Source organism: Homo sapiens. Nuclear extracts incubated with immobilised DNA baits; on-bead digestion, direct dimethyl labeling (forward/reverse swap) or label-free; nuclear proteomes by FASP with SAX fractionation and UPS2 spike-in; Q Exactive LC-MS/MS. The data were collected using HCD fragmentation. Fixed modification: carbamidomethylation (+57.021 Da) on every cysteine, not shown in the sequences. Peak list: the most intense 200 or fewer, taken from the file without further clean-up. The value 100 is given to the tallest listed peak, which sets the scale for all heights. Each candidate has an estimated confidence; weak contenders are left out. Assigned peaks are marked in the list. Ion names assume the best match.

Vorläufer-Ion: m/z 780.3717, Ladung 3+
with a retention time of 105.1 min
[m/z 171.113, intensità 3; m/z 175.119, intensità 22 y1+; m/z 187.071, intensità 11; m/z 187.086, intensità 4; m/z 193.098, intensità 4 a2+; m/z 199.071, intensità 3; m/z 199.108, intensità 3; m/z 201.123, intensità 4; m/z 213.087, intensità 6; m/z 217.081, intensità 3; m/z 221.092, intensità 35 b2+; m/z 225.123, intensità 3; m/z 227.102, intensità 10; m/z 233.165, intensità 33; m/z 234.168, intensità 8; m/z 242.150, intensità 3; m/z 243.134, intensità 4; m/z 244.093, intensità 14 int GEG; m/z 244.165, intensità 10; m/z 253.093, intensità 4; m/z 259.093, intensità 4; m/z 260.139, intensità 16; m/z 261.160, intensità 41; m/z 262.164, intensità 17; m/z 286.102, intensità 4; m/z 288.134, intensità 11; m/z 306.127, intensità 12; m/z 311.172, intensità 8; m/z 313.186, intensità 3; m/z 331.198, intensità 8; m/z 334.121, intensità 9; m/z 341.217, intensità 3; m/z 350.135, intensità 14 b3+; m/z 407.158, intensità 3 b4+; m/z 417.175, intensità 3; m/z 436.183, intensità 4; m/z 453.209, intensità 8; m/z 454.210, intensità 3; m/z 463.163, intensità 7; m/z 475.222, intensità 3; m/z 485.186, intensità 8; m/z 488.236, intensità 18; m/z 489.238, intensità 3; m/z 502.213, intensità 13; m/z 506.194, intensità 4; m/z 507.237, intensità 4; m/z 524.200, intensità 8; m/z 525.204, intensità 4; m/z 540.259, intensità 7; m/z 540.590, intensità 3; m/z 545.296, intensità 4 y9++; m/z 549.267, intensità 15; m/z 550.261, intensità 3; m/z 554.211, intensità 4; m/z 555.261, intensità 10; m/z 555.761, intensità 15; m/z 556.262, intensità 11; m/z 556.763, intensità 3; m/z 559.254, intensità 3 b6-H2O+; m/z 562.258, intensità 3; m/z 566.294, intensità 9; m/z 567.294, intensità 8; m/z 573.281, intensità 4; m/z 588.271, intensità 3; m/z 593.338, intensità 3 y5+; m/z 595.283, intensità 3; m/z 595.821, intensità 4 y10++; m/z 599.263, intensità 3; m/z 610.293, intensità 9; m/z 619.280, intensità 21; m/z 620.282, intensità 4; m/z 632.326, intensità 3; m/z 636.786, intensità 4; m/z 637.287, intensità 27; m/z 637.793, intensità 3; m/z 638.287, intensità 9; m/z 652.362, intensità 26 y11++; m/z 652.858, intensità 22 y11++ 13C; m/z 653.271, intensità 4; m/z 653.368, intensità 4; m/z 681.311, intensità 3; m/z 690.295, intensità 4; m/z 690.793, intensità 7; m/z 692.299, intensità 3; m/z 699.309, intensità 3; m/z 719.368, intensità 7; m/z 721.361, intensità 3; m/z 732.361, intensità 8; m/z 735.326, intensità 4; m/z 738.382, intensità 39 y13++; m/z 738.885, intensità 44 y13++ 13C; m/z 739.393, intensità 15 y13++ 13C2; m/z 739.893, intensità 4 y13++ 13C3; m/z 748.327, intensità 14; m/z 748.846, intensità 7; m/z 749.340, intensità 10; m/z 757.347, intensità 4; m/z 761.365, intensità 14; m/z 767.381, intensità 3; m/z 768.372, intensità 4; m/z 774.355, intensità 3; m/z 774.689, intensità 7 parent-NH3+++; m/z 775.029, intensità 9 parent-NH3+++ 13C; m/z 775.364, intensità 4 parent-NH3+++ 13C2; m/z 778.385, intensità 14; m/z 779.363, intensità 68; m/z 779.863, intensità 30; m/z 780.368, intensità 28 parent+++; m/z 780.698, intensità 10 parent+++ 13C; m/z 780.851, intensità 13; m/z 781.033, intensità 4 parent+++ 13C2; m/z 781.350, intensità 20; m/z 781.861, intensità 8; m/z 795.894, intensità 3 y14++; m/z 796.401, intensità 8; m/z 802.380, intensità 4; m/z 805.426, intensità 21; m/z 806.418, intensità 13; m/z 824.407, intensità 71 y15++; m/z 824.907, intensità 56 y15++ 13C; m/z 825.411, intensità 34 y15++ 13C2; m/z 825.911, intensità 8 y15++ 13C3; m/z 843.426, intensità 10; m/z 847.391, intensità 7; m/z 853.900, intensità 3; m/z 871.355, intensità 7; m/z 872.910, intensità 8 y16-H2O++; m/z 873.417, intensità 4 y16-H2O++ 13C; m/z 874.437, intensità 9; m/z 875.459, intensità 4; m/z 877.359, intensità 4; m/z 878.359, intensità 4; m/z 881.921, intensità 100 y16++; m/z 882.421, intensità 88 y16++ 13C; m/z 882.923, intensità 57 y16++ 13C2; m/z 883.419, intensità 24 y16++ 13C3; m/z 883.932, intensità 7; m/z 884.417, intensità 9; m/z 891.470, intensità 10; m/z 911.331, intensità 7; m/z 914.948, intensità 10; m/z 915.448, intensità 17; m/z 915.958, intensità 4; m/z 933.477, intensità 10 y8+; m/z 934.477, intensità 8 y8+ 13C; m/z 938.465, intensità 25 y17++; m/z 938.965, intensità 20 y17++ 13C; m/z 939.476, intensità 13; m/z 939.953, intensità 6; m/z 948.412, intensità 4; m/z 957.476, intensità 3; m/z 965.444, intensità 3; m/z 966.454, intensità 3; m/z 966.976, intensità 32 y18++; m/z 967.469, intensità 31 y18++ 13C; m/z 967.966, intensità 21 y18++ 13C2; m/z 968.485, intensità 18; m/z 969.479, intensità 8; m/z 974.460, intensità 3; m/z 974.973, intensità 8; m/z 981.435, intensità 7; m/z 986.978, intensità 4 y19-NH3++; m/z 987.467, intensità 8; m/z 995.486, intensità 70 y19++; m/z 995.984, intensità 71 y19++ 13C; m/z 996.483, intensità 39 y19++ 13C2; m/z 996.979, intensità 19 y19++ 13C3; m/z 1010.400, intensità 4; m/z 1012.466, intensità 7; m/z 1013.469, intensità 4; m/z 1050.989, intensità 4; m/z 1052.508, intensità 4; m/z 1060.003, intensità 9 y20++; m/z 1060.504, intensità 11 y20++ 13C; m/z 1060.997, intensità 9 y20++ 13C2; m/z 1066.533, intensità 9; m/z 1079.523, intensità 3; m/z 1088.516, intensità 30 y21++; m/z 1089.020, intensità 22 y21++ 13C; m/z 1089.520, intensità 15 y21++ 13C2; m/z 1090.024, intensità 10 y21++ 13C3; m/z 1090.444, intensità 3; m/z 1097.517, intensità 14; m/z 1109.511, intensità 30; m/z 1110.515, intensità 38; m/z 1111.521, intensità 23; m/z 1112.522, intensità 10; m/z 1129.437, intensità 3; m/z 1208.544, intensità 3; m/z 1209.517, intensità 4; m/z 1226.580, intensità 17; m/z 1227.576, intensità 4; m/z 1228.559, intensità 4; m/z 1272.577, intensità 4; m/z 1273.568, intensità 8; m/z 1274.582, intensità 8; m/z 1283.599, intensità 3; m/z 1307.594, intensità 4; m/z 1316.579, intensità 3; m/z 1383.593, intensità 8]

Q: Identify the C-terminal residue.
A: R, arginine.

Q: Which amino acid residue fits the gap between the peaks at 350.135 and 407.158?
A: Here the gap is 57.023, a match for glycine (G) with its residue mass of 57.021.

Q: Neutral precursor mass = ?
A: In daltons, 2338.093, from (m/z − 1.00728) × 3.

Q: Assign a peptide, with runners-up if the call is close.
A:
#1 YGEGGIDGDGDITRPENISAFR	99%

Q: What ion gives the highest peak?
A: What appears at m/z 881.921 is y16++, namely the last 16 residues (DGDGDITRPENISAFR), charge 2+.

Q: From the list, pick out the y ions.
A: y1, y5, y8, y9, y10, y11, y13, y14, y15, y16, y17, y18, y19, y20 and y21.